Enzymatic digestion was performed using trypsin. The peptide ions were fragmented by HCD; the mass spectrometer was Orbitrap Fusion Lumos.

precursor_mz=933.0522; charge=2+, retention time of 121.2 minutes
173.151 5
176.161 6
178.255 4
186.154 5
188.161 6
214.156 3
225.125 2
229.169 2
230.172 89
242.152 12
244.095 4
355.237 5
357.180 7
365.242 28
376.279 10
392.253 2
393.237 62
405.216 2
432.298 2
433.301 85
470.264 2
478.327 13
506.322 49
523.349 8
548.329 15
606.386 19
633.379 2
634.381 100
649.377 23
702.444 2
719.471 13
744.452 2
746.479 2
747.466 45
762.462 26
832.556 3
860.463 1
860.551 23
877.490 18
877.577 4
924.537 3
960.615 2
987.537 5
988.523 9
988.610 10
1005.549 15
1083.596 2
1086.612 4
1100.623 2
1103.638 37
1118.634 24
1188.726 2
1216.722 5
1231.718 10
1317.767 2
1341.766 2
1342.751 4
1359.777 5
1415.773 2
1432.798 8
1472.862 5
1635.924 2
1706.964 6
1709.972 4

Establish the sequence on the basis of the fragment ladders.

Neutral precursor mass: 1864.090 Da, from m/z 933.0522 at charge 2+.

y series | from C-terminus | start H2O + H+ (19.018):
y1 376.279: +357.261 = K(+229.16)
y2 433.301: +57.022 = G
y3 548.329: +115.028 = D
y4 649.377: +101.048 = T
y5 762.462: +113.085 = L/I
y6 877.490: +115.028 = D
y7 1005.549: +128.059 = Q
y8 1118.634: +113.085 = L/I
y9 1231.718: +113.084 = L/I
y10 1359.777: +128.059 = Q
y11 1472.862: +113.085 = L/I
Last y ion to whole peptide (MH+): 392.24 = Y with the terminal +229.16

b fragments, read from the N-terminus, starting with one proton (1.007):
b1 393.237: +392.230 = Y with the terminal +229.16
b2 506.322: +113.085 = L/I
b3 634.381: +128.059 = Q
b4 747.466: +113.085 = L/I
b5 860.551: +113.085 = L/I
b6 988.610: +128.059 = Q
b7 1103.638: +115.028 = D
b8 1216.722: +113.084 = L/I
b9 1317.767: +101.045 = T
b10 1432.798: +115.031 = D
From the last b ion to the whole peptide (MH+ - H2O): 414.29 = a gap consistent with G + K(+229.16)

Sequence matched: [+229.1629]-YLQILQDITDGK[+229.1629] (theoretical mass 1864.071 Da). The steps do not tell L from I, so the letters chosen there are not shown by the ladders.

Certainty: 99%
Identified fragments:
ion	m/z
LQ-CO internal	214.156
cleaved tag	230.172
LQ internal	242.152
QD internal	244.095
LQI internal	355.237
LQD internal	357.180
a1	365.242
y1	376.279
b1	393.237
y2	433.301
ILQD internal	470.264
a2	478.327
b2	506.322
y3	548.329
a3	606.386
b3	634.381
y4	649.377
a4	719.471
y5-H2O	744.452
b4	747.466
y5	762.462
a5	832.556
y6-NH3	860.463
b5	860.551
y6	877.490
precursor-NH3^2	924.537
a6	960.615
y7-H2O	987.537
y7-NH3	988.523
b6	988.610
y7	1005.549
b7-NH3	1086.612
y8-H2O	1100.623
b7	1103.638
y8	1118.634
a8	1188.726
b8	1216.722
y9	1231.718
b9	1317.767
y10-H2O	1341.766
y10-NH3	1342.751
y10	1359.777
b10-NH3	1415.773
b10	1432.798
y11	1472.862